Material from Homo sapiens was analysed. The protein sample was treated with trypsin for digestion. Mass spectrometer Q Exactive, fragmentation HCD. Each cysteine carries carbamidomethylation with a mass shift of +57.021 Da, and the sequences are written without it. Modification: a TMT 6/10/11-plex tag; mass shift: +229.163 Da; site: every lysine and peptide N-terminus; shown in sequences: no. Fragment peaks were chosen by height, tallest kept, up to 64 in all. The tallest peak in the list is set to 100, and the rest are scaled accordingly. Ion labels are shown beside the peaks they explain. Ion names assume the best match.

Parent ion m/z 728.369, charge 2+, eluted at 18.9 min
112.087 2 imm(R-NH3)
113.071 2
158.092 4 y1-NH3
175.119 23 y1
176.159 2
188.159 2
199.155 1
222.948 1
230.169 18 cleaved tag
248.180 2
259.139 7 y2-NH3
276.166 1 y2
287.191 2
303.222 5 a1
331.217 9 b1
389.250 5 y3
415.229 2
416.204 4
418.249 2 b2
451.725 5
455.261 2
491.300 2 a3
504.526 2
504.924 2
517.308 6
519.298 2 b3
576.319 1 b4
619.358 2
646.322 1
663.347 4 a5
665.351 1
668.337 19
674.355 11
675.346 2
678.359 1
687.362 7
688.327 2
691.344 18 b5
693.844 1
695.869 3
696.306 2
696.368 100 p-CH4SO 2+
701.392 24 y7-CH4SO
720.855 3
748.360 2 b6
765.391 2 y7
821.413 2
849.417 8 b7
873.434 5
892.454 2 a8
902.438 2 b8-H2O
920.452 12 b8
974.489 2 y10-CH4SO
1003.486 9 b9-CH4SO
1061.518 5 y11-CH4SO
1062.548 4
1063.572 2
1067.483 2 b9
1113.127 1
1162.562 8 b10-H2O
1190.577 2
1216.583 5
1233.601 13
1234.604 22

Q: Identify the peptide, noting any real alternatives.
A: TSTGDGTAM(ox)ITR
Conf.: 99%